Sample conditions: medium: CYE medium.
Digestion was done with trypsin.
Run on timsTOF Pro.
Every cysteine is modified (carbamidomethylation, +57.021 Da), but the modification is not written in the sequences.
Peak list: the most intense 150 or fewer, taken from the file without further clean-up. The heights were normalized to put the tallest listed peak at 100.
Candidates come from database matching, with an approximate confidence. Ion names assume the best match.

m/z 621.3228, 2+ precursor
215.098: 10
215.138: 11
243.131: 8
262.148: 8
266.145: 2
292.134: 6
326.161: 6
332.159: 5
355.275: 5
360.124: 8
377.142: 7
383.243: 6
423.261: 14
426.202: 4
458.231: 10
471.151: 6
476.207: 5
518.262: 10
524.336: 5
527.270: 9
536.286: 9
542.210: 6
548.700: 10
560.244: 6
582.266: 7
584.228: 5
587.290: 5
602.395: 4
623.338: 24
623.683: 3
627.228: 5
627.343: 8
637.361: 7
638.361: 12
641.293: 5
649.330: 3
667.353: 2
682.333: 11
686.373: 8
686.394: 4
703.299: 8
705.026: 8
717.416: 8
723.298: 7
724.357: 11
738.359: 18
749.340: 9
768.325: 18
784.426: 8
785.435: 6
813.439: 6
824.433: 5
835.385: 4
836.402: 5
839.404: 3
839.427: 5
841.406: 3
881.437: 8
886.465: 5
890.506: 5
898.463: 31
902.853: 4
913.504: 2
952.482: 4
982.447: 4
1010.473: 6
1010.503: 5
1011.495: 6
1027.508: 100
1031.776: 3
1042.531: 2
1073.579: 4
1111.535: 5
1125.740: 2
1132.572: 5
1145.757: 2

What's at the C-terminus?
Lysine, K.

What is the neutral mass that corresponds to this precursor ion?
The neutral mass is 1240.631 Da, from (m/z − 1.00728) × 2.

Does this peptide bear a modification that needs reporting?
No modifications to list.

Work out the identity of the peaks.
215.138 b2, 423.261 y3, 458.231 b4, 587.290 b5-H2O, 637.361 y5, 703.299 b6-NH3, 784.426 y6, 785.435 y6+i, 881.437 y7-NH3, 898.463 y7, 982.447 b8, 1010.473 y8-NH3, 1027.508 y8

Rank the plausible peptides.
* TIENFDVYLK (prob. 99%)

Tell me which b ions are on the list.
b2, b4 and b8.

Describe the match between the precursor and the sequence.
Theoretical m/z 621.3243; mass error -2.3 ppm.